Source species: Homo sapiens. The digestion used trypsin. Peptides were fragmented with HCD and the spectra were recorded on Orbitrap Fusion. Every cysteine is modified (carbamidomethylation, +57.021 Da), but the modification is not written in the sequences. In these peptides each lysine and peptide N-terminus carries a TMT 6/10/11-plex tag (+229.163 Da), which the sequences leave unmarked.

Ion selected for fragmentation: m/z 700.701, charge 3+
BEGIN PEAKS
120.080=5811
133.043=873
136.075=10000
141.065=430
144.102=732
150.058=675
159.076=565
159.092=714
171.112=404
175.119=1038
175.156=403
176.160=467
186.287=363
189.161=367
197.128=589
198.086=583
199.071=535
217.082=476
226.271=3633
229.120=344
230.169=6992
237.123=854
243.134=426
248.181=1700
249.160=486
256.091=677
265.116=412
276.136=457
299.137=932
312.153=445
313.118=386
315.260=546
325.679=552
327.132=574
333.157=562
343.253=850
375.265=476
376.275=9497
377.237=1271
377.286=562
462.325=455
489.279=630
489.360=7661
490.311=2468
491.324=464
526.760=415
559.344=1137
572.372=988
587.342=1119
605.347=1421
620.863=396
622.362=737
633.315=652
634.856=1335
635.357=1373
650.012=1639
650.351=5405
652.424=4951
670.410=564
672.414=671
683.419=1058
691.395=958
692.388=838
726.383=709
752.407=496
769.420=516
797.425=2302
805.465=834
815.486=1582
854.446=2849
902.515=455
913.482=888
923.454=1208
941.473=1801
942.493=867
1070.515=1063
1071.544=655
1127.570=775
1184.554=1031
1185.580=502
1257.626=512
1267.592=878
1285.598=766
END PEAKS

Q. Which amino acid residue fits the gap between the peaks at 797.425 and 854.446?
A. The peaks are 57.021 apart, matching glycine (G) with residue mass 57.021.

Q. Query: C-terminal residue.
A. K, that is, lysine.

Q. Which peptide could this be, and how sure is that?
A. FLCFGSEGGTYYIK
Estimated probability: 99%

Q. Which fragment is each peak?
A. y1 at 376.28 | y2 at 489.36 | y3 at 652.42 | y4 at 815.49 | b1 at 377.24 | b3 at 650.35 | b4 at 797.43 | b5 at 854.45 | b6 at 941.47 | b7 at 1070.52 | b9 at 1184.55 | b10 at 1285.60 | b6-H2O at 923.45 | b10-H2O at 1267.59 | a2 at 462.33 | a3 at 622.36 | a6 at 913.48 | int(GT-H2O) at 141.07 | int(GT) at 159.08 | int(SE-H2O) at 199.07 | int(SE) at 217.08 | int(TY-CO) at 237.12 | int(TY) at 265.12 | int(YY-CO) at 299.14 | int(YY) at 327.13 | imm. F at 120.08 | imm. C(cam) at 133.04 | imm. Y at 136.08 | tag ion at 230.17

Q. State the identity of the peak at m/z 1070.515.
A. m/z 1070.515: b7, the first 7 residues (FLCFGSE), charge 1+.